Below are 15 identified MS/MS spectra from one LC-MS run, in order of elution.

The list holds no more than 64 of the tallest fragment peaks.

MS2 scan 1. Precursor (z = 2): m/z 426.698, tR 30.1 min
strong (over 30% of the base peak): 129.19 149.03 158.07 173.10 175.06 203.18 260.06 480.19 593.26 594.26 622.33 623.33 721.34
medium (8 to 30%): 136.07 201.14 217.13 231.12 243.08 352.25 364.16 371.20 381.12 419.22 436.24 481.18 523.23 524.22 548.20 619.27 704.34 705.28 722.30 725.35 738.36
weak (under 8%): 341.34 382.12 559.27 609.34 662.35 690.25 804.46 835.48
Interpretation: MQLVCCR
Match probability: 0.90
From protein: DNA-dependent protein kinase catalytic subunit (PRKDC, P78527)
What each peak is: 158.07 [y1-NH3]; 175.06 [y1]; 243.08 [b2-NH3]; 260.06 [b2]; 364.16 [y3-NH3]; 381.12 [y3]; 382.12 [y3 13C]; 480.19 [y4]; 481.18 [y4 13C]; 593.26 [y5]; 594.26 [y5 13C]; 704.34 [y6-NH3]; 705.28 [y6-NH3 13C]; 721.34 [y6]

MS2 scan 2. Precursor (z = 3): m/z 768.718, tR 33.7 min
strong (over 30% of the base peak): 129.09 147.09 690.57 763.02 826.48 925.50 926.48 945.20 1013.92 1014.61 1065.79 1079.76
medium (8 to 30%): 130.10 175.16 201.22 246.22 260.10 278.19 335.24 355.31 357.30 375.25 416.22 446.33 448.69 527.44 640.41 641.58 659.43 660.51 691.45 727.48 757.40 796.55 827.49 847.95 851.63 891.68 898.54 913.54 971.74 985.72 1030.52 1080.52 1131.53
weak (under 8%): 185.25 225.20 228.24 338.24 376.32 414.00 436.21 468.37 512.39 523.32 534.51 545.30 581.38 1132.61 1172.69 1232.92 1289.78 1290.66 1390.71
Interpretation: MQRPSLPDLSRPNTTSSTGMK
Match probability: 0.99
Mods: none; Cleavages seen: 11 of 20; From protein: WAS/WASL-interacting protein family member 2 (WIPF2, Q8TF74)
What each peak is: 129.09 [y1-H2O]; 147.09 [y1]; 260.10 [b2]; 278.19 [y2]; 335.24 [y3]; 357.30 [b6++]; 416.22 [b3]; 436.21 [y4]; 512.39 [y10++]; 523.32 [y5]; 581.38 [y11-H2O++]; 641.58 [b11++]; 690.57 [y13++]; 763.02 [parent-H2O+++]; 796.55 [y15++]; 847.95 [b15++]; 891.68 [b16++]; 925.50 [b8]; 945.20 [y18++]; 985.72 [b18++]; 1013.92 [b19++]; 1079.76 [b20++]

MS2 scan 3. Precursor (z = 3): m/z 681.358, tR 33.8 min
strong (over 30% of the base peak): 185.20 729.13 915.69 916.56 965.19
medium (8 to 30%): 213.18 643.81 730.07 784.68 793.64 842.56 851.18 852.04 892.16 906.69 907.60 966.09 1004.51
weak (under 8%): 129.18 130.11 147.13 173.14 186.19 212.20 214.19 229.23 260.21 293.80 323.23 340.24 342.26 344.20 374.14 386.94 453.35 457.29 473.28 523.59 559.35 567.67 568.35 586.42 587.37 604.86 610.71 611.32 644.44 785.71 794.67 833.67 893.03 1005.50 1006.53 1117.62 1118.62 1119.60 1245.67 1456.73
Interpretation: IVEDEPNKICEADRVAIK
Match probability: 0.90
From protein: Exportin-2 (CSE1L, P55060)
What each peak is: 129.18 [y1-H2O]; 147.13 [y1]; 185.20 [a2]; 213.18 [b2]; 229.23 [b4++]; 260.21 [y2]; 342.26 [b3]; 457.29 [b4]; 610.71 [y16+++]; 643.81 [y17+++]; 729.13 [y13++ or b13++]; 784.68 [y14-H2O++]; 793.64 [y14++]; 851.18 [y15++]; 892.16 [b16++]; 906.69 [y16-H2O++]; 915.69 [y16++]; 965.19 [y17++]; 1004.51 [y9]; 1005.50 [y9 13C]; 1117.62 [y10]; 1118.62 [y10 13C]; 1245.67 [y11]

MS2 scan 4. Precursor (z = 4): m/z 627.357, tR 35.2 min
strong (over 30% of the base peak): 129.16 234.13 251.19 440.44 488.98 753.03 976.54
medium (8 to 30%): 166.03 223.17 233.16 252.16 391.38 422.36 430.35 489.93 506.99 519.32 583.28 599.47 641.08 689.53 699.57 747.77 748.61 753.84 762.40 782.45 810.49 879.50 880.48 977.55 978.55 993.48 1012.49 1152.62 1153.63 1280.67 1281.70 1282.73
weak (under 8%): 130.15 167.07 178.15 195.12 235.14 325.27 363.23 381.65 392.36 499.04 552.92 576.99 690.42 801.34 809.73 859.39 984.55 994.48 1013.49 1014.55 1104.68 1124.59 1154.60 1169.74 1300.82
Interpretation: LHPGREGPPAPPPVKPPPSPVNIR
Match probability: 0.90
Mods: none; Cleavages seen: 8 of 23; From protein: WAS/WASL-interacting protein family member 2 (WIPF2, Q8TF74)
What each peak is: 223.17 [a2]; 233.16 [b2-H2O]; 251.19 [b2]; 440.44 [y8++]; 488.98 [y9++]; 499.04 [y14+++]; 506.99 [b10++]; 552.92 [y10++]; 699.57 [y13++]; 753.03 [y22+++]; 782.45 [y7]; 879.50 [y8]; 976.54 [y9]; 977.55 [y9 13C]; 984.55 [a10]; 1012.49 [b10]; 1013.49 [b10 13C]; 1104.68 [y10]; 1300.82 [y12]

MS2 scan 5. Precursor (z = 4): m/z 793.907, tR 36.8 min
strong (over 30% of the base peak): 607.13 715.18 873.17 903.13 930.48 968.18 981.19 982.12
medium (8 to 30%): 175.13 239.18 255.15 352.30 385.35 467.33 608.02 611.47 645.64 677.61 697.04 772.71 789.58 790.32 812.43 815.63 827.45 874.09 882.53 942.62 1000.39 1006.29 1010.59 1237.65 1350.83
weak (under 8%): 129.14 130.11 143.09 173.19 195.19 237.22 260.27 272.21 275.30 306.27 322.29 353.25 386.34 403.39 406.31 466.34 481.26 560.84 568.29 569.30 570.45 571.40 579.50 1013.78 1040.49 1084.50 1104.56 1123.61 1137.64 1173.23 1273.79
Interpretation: AAAPRPPVSAASGRPQDDTDSSRASLPELPR
Match probability: 0.90
Mods: none; Cleavages seen: 12 of 30; From protein: WAS/WASL-interacting protein family member 2 (WIPF2, Q8TF74)
What each peak is: 143.09 [b2]; 175.13 [y1]; 255.15 [y2-NH3]; 272.21 [y2]; 306.27 [y5++]; 385.35 [y3]; 386.34 [y3 13C]; 406.31 [y7++]; 467.33 [b5]; 607.13 [y11++]; 611.47 [y5]; 645.64 [b14++]; 715.18 [y13++]; 772.71 [y14++]; 789.58 [parent-H2O++++]; 815.63 [b17++]; 873.17 [b18++]; 882.53 [y8]; 903.13 [y26+++]; 930.48 [b28+++]; 942.62 [y17++]; 968.18 [b29+++]; 981.19 [b20++]; 1000.39 [b30+++]

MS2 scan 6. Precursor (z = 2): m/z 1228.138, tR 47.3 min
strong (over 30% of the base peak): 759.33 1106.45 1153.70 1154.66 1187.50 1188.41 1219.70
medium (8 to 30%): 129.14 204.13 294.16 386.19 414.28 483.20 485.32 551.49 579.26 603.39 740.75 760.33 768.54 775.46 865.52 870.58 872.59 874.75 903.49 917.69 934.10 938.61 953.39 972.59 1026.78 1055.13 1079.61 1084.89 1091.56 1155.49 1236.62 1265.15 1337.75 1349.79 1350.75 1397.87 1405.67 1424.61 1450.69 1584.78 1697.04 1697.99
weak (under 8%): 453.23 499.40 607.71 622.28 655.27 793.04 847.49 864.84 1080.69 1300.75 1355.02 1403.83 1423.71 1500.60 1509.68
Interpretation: HRLVNACLAEELPHIHAFEQK
Match probability: 0.90
From protein: BolA-like protein 2 (BOLA2, Q9H3K6)
What each peak is: 129.14 [y1-H2O]; 294.16 [b2]; 386.19 [y3-H2O]; 551.49 [y4]; 603.39 [b5-NH3]; 622.28 [y5]; 759.33 [y6]; 872.59 [y7]; 917.69 [b16++]; 1026.78 [b18++]; 1079.61 [a10]; 1106.45 [y9]; 1219.70 [y10]; 1236.62 [b11]; 1349.79 [b12]; 1350.75 [b12 13C]; 1697.04 [b15]; 1697.99 [b15 13C]

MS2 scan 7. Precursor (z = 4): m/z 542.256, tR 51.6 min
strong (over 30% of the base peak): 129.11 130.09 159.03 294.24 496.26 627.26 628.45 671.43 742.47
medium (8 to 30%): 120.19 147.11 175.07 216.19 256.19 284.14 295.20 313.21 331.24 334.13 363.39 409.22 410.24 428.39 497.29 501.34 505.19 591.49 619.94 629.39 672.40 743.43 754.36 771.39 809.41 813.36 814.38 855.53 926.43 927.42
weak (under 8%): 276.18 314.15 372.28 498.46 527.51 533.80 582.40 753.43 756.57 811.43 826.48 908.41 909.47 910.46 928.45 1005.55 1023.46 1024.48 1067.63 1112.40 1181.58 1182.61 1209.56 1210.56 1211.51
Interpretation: DSKPPGNLKECSPWMSDFK
Match probability: 0.90
From protein: DNA-dependent protein kinase catalytic subunit (PRKDC, P78527)
What each peak is: 120.19 [immonium F]; 129.11 [y1-H2O]; 147.11 [y1]; 159.03 [immonium W]; 175.07 [a2]; 276.18 [y2-H2O]; 294.24 [y2]; 313.21 [b3-H2O or b9+++]; 331.24 [b3]; 409.22 [y3]; 496.26 [y4]; 533.80 [b10++]; 582.40 [b6]; 619.94 [b12-H2O++]; 627.26 [y5]; 809.41 [b8]; 813.36 [y6]; 814.38 [y6 13C]

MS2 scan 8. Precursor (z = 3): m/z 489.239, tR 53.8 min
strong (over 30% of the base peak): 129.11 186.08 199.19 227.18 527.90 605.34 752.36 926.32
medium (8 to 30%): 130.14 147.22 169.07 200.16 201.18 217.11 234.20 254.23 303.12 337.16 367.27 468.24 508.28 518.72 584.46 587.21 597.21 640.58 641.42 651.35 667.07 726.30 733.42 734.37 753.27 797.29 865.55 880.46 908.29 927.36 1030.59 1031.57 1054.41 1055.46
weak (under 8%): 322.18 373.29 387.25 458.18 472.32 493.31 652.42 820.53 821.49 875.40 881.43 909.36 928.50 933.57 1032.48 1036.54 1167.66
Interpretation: ANLIKEAEEMCSK
Match probability: 0.90
From protein: N-alpha-acetyltransferase 15, NatA auxiliary subunit (NAA15, Q9BXJ9)
What each peak is: 129.11 [y1-H2O]; 147.22 [y1]; 169.07 [b2-NH3 or y3++]; 186.08 [b2]; 217.11 [y2-NH3]; 234.20 [y2]; 337.16 [y3]; 468.24 [y4]; 518.72 [y9-H2O++]; 527.90 [y9++]; 584.46 [y10++]; 597.21 [y5]; 651.35 [b6-H2O or b12-H2O++]; 726.30 [y6]; 797.29 [y7]; 908.29 [y8-H2O]; 926.32 [y8]; 927.36 [y8 13C]; 1036.54 [y9-H2O]; 1054.41 [y9]; 1055.46 [y9 13C]; 1167.66 [y10]

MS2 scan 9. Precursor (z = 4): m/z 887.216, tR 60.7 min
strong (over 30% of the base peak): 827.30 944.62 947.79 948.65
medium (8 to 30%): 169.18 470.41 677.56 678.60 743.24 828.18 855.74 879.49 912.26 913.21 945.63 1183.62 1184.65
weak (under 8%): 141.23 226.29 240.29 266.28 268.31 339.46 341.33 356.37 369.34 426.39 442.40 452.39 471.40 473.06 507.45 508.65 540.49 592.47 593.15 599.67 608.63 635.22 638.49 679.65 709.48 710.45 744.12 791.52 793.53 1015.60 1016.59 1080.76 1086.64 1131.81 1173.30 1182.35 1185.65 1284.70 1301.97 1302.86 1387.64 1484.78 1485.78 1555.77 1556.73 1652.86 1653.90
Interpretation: ARGAPSPGVLGPHASEPQLAPPACTPAAPAVPGPPGPR
Match probability: 0.90
From protein: Serine/threonine-protein kinase PAK 4 (PAK4, O96013)
What each peak is: 268.31 [b3-NH3]; 356.37 [b4]; 426.39 [y4]; 473.06 [y10++]; 540.49 [b6]; 592.47 [y13++]; 599.67 [b13++]; 677.56 [y7]; 743.24 [b16++]; 791.52 [b17++]; 793.53 [b9]; 827.30 [y18++]; 855.74 [b18++]; 912.26 [b19++]; 944.62 [y10]; 947.79 [b20++]; 1015.60 [y11]; 1016.59 [y11 13C]; 1086.64 [y12]; 1131.81 [b24++]; 1173.30 [b25-H2O++]; 1182.35 [b25++]; 1183.62 [y13]; 1184.65 [y13 13C]; 1284.70 [y14]; 1301.97 [b28++]; 1387.64 [y15]; 1484.78 [b16]; 1485.78 [b16 13C]; 1555.77 [y17]; 1556.73 [y17 13C]; 1652.86 [y18]; 1653.90 [y18 13C]

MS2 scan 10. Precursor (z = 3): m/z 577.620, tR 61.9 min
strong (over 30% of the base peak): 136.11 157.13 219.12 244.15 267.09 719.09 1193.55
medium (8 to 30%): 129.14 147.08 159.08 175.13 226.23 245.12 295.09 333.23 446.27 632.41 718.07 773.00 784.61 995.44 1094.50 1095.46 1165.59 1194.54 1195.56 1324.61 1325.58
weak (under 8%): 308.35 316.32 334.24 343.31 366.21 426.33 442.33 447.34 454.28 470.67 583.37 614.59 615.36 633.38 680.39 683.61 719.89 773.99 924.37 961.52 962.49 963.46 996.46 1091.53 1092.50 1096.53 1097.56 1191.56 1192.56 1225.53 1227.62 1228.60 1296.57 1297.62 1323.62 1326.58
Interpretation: YMACCLLYRGDVVPK
Match probability: 0.90
What each peak is: 129.14 [y1-H2O]; 136.11 [immonium Y]; 147.08 [y1]; 226.23 [y2-H2O]; 244.15 [y2]; 267.09 [a2]; 295.09 [b2]; 343.31 [y3]; 366.21 [b3]; 442.33 [y4]; 683.61 [y12++]; 719.09 [y13++]; 784.61 [y14++]; 961.52 [b8]

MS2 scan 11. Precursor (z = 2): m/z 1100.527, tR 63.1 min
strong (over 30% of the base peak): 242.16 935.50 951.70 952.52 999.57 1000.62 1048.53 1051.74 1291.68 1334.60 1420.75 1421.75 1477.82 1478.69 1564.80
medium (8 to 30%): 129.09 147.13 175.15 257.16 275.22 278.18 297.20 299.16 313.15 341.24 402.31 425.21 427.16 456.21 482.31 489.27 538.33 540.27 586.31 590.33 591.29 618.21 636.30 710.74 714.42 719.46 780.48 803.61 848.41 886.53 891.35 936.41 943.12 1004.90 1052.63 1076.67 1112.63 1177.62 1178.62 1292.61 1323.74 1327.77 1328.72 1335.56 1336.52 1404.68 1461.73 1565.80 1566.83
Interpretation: ASTVNYCGLNEISEETTIQK
Match probability: 0.90
From protein: Centrosomal protein of 44 kDa (CEP44, Q9C0F1)
What each peak is: 129.09 [y1-H2O]; 147.13 [y1]; 242.16 [b3-H2O]; 257.16 [y2-H2O]; 275.22 [y2]; 341.24 [b4-H2O]; 456.21 [b5-NH3]; 489.27 [y4]; 590.33 [y5]; 636.30 [b6]; 719.46 [y6]; 848.41 [y7]; 891.35 [b9-H2O]; 935.50 [y8]; 936.41 [y8 13C]; 1048.53 [y9]; 1177.62 [y10]; 1178.62 [y10 13C]; 1291.68 [y11]; 1292.61 [y11 13C]; 1334.60 [b13-H2O]; 1335.56 [b13-H2O 13C]; 1404.68 [y12]; 1461.73 [y13]; 1564.80 [y14]; 1565.80 [y14 13C]

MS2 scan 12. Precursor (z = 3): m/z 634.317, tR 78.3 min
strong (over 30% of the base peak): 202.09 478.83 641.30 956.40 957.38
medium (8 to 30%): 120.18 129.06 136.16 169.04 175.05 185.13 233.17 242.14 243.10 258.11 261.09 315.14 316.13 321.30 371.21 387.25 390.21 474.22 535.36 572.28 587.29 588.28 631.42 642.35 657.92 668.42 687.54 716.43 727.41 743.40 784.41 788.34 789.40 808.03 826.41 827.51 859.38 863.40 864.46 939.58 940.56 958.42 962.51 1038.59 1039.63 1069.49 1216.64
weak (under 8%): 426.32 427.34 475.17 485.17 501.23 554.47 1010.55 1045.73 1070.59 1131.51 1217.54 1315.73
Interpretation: SNLQEIFLPAFPCHER
Match probability: 0.90
From protein: Palmitoyltransferase ZDHHC4 (ZDHHC4, Q9NPG8)
What each peak is: 120.18 [immonium F]; 175.05 [y1]; 185.13 [b2-NH3]; 202.09 [b2]; 315.14 [b3]; 321.30 [y5++]; 426.32 [b4-NH3]; 478.83 [y8++]; 535.36 [y9++]; 572.28 [b5]; 641.30 [y5]; 642.35 [y5 13C]; 788.34 [y6]; 789.40 [y6 13C]; 859.38 [y7]; 956.40 [y8]; 957.38 [y8 13C]; 1069.49 [y9]; 1070.59 [y9 13C]; 1216.64 [y10]; 1217.54 [y10 13C]

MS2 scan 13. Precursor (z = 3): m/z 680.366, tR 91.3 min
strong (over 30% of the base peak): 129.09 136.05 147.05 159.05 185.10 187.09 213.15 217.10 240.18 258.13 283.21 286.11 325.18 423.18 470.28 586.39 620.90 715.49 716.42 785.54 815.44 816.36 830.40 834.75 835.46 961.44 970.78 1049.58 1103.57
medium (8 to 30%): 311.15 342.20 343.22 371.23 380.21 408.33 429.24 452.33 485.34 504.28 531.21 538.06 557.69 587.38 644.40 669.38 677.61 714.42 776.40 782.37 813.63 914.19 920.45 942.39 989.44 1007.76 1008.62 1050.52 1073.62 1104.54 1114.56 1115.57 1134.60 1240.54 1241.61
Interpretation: VGTLVLCLHDSADALLEAAK
Match probability: 0.90
From protein: Ceramide synthase 6 (CERS6, Q6ZMG9)
What each peak is: 129.09 [a2 or y1-H2O]; 147.05 [y1]; 258.13 [b3]; 343.22 [a4]; 371.23 [b4]; 452.33 [b5-H2O or y13+++]; 470.28 [b5]; 531.21 [y5]; 620.90 [y12++]; 644.40 [y6]; 677.61 [y13++]; 715.49 [y7]; 716.42 [y7 13C]; 776.40 [y15-H2O++]; 785.54 [y15++]; 830.40 [y8]; 834.75 [y16++]; 942.39 [y18++]; 970.78 [y19++]; 1103.57 [y11]; 1104.54 [y11 13C]; 1240.54 [y12]; 1241.61 [y12 13C]

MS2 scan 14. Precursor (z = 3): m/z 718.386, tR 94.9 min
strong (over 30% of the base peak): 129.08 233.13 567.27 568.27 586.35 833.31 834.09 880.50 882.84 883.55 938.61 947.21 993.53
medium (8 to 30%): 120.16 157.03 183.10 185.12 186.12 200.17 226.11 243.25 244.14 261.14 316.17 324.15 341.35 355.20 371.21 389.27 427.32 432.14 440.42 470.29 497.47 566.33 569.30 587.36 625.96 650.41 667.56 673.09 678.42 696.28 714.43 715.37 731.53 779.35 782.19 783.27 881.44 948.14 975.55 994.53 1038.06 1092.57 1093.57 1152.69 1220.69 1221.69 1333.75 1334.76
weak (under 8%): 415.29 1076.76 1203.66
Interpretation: FIQVCTQLQVLTEAFREK
Match probability: 0.90
From protein: Peflin (PEF1, Q9UBV8)
What each peak is: 120.16 [immonium F]; 129.08 [y1-H2O]; 233.13 [a2]; 261.14 [b2]; 371.21 [b3-H2O]; 389.27 [b3]; 415.29 [y3-NH3]; 432.14 [y3]; 470.29 [b4-H2O]; 497.47 [y8++]; 650.41 [y5]; 667.56 [y11++]; 731.53 [y12++]; 779.35 [y6]; 782.19 [y13++]; 833.31 [y14++]; 880.50 [y7]; 881.44 [y7 13C]; 882.84 [y15++]; 947.21 [y16++]; 975.55 [y8-H2O]; 993.53 [y8]; 994.53 [y8 13C]; 1092.57 [y9]; 1093.57 [y9 13C]; 1203.66 [y10-NH3]; 1220.69 [y10]; 1221.69 [y10 13C]; 1333.75 [y11]; 1334.76 [y11 13C]

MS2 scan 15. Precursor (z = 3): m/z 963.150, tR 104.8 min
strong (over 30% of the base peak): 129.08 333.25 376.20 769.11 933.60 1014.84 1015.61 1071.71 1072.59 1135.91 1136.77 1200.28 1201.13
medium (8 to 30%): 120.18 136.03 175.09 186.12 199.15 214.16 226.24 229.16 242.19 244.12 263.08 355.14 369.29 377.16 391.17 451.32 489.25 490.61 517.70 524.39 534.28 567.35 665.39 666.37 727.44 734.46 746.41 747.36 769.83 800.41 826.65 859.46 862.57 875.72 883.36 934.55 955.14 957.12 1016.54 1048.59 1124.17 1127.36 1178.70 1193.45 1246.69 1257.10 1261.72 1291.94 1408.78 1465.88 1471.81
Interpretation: FDLLKELYTLDGTVGIECPDYRGNR
Match probability: 0.90
From protein: FAST kinase domain-containing protein 5, mitochondrial (FASTKD5, Q7L8L6)
What each peak is: 120.18 [immonium F]; 136.03 [immonium Y]; 175.09 [y1]; 263.08 [b2]; 333.25 [y5++]; 376.20 [b3]; 489.25 [b4]; 665.39 [y5]; 666.37 [y5 13C]; 746.41 [b6]; 769.11 [y14++]; 826.65 [y15++]; 859.46 [b7]; 883.36 [y16++]; 933.60 [y17++]; 957.12 [parent-H2O+++]; 1014.84 [y18++]; 1071.71 [y19++]; 1135.91 [y20++]; 1193.45 [b21++]; 1200.28 [y21++]; 1257.10 [y22++]; 1408.78 [b12]

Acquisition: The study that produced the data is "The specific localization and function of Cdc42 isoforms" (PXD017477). This one is from Homo sapiens. GFP-Trap pull-down from transfected HEK cell lysates, on-bead trypsin/LysC digestion, C18 StageTip desalting; nanoLC C18 50 cm, 100 min gradient, Orbitrap Fusion with HCD and ion-trap MS/MS; Sequest HT/Proteome Discoverer search results (.msf). The proteins had been digested by trypsin. Setup: Orbitrap Fusion, HCD. Fragments were measured at unit resolution, so match them within 0.5 m/z.